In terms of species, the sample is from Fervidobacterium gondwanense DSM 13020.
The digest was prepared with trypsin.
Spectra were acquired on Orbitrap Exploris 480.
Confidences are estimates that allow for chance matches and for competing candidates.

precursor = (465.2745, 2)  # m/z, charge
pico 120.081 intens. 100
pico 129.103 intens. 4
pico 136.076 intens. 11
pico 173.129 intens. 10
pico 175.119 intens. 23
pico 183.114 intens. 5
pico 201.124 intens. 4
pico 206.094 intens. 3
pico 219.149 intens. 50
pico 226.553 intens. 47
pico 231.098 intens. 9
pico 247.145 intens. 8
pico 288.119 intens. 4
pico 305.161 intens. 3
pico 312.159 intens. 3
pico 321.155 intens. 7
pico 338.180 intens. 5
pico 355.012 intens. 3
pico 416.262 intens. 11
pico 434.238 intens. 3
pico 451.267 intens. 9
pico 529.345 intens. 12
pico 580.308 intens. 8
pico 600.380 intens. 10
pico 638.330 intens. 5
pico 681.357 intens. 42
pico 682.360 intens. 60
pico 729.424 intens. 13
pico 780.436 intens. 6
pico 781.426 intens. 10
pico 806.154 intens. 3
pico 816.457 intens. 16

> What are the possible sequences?
LSEALGALR
Estimated confidence: very strong
Alternative assignments: -

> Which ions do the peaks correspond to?
173.129 a2 | 175.119 y1 | 183.114 b2-H2O | 201.124 b2 | 288.119 int. SEA | 312.159 b3-H2O | 416.262 y4 | 529.345 y5 | 600.380 y6 | 729.424 y7 | 816.457 y8